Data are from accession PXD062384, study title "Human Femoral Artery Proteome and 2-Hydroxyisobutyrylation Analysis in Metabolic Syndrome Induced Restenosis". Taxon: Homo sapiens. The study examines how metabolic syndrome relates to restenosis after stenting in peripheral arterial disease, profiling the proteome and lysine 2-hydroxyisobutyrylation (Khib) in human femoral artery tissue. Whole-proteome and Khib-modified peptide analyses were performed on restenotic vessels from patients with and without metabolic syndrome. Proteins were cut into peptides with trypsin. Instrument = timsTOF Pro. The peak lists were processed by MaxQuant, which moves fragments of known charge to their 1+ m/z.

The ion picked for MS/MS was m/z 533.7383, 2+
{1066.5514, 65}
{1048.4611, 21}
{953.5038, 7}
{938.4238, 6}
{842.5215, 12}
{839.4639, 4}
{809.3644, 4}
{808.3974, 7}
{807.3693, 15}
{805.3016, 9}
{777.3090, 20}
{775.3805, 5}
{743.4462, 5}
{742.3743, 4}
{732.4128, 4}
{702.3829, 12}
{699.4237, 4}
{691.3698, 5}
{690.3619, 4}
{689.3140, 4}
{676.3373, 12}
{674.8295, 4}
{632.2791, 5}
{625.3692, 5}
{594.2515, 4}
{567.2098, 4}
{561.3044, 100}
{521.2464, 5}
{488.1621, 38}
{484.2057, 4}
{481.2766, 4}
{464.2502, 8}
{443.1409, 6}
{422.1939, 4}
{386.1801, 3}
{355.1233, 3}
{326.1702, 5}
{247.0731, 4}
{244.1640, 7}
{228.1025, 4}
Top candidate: QMMDPGYPK
Estimated probability: 99%
Modified residues: none
Precursor mass error: -0.3 ppm
Intensity explained: 45%
Backbone bonds with an ion: 6 of 8
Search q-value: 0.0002
Organism: Homo sapiens
Observed mass: 1065.462 Da
Annotation: y2 244.1640, int(MD) 247.0731, y4 464.2502, b4-H2O 488.1621, y5 561.3044, y6 676.3373, b7-H2O 805.3016, y7 807.3693, y8 938.4238